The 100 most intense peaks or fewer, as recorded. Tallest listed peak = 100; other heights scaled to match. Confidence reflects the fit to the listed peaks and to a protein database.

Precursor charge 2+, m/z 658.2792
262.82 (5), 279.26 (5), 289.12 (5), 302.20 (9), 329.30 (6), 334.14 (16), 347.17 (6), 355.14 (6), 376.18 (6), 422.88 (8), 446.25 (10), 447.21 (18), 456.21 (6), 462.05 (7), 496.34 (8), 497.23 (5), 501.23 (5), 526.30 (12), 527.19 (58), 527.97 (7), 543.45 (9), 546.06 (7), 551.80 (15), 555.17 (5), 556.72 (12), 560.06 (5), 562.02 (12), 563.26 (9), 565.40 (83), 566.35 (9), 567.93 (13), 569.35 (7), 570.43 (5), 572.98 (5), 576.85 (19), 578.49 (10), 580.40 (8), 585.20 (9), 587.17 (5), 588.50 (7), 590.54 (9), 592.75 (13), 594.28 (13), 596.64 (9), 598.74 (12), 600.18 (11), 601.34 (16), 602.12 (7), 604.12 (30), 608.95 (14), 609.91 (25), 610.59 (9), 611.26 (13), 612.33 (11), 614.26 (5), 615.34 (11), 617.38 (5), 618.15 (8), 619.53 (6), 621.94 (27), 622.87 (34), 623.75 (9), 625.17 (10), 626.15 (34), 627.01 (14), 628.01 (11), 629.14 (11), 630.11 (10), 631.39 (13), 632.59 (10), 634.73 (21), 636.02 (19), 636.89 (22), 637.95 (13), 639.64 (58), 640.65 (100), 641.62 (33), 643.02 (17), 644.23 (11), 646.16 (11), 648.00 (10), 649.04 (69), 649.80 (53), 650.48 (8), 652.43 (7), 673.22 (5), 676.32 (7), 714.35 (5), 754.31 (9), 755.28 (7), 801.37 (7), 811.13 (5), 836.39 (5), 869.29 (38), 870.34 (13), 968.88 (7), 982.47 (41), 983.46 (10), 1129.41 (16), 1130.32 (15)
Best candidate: SVM(ox)IDEDM(diox)TAR (prob. 90%)
Chemical formula: C50H86N14O23S2 | Calculated monoisotopic mass: 1314.5432 Da | Mass error: +0.5 ppm | Share of listed intensity explained: 22% | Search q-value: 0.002 | Protein's organism: Homo sapiens | Neutral mass: 1314.544 Da | Residues the ladder does not order: S1-V2, D7-M8, T9-R11
Fragment ions: 334.14 is b3; 347.17 is y3; 447.21 is b4; 565.40 is y9++; 625.17 is y5; 649.04 is precursor-H2O++; 673.22 is b6-H2O; 754.31 is y6; 869.29 is y7; 870.34 is y7 M+1; 982.47 is y8; 983.46 is y8 M+1; 1129.41 is y9

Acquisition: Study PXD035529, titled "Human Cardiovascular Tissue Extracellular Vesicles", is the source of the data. Proteolysis: trypsin. The spectra come from Orbitrap Fusion Lumos, and fragmentation was by CID. Fragments were measured at unit resolution, so match them within 0.5 m/z.